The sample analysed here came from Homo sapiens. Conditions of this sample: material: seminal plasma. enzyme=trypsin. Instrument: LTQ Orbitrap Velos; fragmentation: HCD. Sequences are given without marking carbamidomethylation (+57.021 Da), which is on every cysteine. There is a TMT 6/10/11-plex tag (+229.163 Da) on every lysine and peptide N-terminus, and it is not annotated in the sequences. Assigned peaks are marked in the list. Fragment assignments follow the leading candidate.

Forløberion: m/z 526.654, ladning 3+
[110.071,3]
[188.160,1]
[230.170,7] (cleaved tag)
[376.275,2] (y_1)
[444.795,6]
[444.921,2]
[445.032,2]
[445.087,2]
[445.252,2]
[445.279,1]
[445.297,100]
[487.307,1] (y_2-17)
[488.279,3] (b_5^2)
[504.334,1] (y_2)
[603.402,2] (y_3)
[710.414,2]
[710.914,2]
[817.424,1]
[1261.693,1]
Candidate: SGEKDVQK
How sure: strong, 85%
Modifications: only the fixed ones; Formula: C60[13C]12H123N14[15N]3O21; Bond coverage: 3 of 7; Source protein: Semenogelin-2 (SEMG2, Q02383); Organism: Homo sapiens; Measured neutral mass: 1576.940 Da; Termini: one end was not made by the enzyme